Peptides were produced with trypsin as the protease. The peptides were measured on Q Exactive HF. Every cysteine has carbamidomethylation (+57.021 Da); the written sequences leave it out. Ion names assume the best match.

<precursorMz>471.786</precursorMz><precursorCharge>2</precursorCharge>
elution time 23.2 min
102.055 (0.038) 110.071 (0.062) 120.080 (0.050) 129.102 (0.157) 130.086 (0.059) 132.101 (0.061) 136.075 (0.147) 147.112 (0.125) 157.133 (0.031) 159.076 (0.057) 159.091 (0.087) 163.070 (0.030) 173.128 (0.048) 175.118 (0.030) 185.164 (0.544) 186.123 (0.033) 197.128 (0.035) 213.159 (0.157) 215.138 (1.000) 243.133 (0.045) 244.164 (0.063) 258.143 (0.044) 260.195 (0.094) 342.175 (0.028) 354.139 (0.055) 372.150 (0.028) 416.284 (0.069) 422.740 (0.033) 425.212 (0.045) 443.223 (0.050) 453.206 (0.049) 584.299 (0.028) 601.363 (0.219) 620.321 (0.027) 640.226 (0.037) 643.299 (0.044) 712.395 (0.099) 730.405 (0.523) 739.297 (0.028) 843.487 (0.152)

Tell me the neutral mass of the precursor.
941.557 Da, from (m/z − 1.00728) × 2.

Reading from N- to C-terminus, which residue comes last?
Lysine, K.

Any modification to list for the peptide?
No modifications to list.

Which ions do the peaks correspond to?
102.06	E immonium
129.10	y1-H2O
130.09	y1-NH3
147.11	y1
185.16	a2
213.16	b2
215.14	internal-LE-CO
243.13	internal-LE
260.20	y2
342.18	internal-GQGV
372.15	internal-EGQG
416.28	y4
584.30	b6
601.36	y6
712.40	y7-H2O
730.41	y7
843.49	y8

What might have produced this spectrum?
VLEGQGVIK
Probability: 99%
Also possible: -

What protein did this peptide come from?
Nucleoside diphosphate kinase (LOC116296968, A0A6P8I8H1, Actinia tenebrosa), residues 78 to 86.

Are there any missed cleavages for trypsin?
None.

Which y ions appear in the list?
y1, y2, y4, y6, y7 and y8.

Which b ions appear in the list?
b2 and b6.